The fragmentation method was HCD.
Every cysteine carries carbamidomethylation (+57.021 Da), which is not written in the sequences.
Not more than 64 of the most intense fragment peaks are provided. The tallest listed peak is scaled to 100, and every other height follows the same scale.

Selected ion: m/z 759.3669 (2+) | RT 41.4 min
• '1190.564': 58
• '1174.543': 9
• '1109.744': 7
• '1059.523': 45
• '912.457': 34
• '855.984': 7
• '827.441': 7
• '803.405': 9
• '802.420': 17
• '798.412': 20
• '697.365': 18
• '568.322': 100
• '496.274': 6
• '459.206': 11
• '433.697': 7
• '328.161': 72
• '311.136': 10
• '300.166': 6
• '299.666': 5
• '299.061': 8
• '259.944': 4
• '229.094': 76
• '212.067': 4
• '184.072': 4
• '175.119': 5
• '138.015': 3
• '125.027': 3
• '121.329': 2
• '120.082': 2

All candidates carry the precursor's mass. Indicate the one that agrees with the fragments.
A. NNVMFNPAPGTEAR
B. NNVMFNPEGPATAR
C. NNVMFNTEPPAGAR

Answer: C

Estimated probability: 99%
Peak identities:
120.08,immonium F
175.12,y(1)
212.07,b(2)-NH3
229.09,b(2)
300.17,a(3)
311.14,b(3)-NH3
328.16,b(3)
459.21,b(4)
568.32,y(6)
697.37,y(7)
798.41,y(8)
912.46,y(9)
1059.52,y(10)
1190.56,y(11)